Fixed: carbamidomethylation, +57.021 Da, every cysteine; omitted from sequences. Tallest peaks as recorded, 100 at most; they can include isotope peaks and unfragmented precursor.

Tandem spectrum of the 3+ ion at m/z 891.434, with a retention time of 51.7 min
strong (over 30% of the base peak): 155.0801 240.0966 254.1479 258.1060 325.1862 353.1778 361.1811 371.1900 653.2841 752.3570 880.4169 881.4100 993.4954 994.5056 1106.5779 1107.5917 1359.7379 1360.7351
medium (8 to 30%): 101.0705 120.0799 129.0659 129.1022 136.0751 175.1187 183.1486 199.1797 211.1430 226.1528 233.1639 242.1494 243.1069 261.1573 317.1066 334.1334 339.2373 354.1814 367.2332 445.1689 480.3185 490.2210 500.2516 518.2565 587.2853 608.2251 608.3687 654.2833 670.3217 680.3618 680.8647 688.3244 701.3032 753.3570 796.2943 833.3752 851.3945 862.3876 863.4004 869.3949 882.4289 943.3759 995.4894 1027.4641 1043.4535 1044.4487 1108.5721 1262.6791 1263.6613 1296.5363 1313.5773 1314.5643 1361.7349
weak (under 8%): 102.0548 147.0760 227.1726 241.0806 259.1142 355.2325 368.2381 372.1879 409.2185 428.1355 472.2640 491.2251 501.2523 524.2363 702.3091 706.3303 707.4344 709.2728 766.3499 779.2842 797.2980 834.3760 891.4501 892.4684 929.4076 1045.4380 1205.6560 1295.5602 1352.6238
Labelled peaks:
ion	m/z
y1+ +R	175.1187
y3+ +GE	361.1811
y4+ +E	490.2210
y5+ +Y	653.2841
y6+ +V	752.3570
y7+ +Q	880.4169
y8+ +I	993.4954
y9+ +L	1106.5779
y10+ +V	1205.6560
y11+ +G	1262.6791
y12+ +P	1359.7379
y12++	680.3618
b2+ +EQ	258.1060
b3+ +I	371.1900
b4+ +F	518.2565
b6+ +ST	706.3303
b7+ +Y	869.3949
b11+	1313.5773
y7-H2O+	862.3876
y7-NH3+	863.4004
b2-H2O+	240.0966
b2-NH3+	241.0806
b3-H2O+	353.1778
b4-H2O+	500.2516
b5-H2O+	587.2853
b6-H2O+	688.3244
b7-H2O+	851.3945
b11-H2O+	1295.5602
b11-NH3+	1296.5363
a1+	102.0548
internal-PG	155.0801
internal-LI-CO	199.1797
internal-LI	227.1726
internal-IF-CO	233.1639
internal-QI	242.1494
internal-NQ	243.1069
internal-PGV	254.1479
internal-IF	261.1573
internal-SDN	317.1066
internal-LIQ	355.2325
internal-PGVL	367.2332
internal-SDNQ	445.1689
internal-PGVLI	480.3185
immonium Q	101.0705
immonium F	120.0799
immonium Y	136.0751
b3-H2O+ isotope	354.1814
internal-PGVL isotope	368.2381
y4+ isotope	491.2251
b4-H2O+ isotope	501.2523
y5+ isotope	654.2833
y12++ isotope	680.8647
y6+ isotope	753.3570
y8+ isotope	994.5056
y12+ isotope	1360.7351
y12+ 2nd isotope	1361.7349
Peptide call: EQIFSTYSDNQPGVLIQVYEGER
Confidence in the match: 99%
Intensity explained: 75%
Cleavages seen: 16 of 22
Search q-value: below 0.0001
Residues whose order the peaks leave open: E1-Q2, S5-T6, S8-Q11, G21-E22

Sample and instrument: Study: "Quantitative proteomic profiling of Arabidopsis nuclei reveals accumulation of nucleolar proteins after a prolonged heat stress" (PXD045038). The material is from Arabidopsis thaliana. Experimental condition: strain: Col-0; material: seedling nuclei; time: 15-day-old seedlings; medium: MS medium with 1% sucrose; extract: nuclear protein extract. Enzyme: trypsin. Acquired on Q Exactive Plus.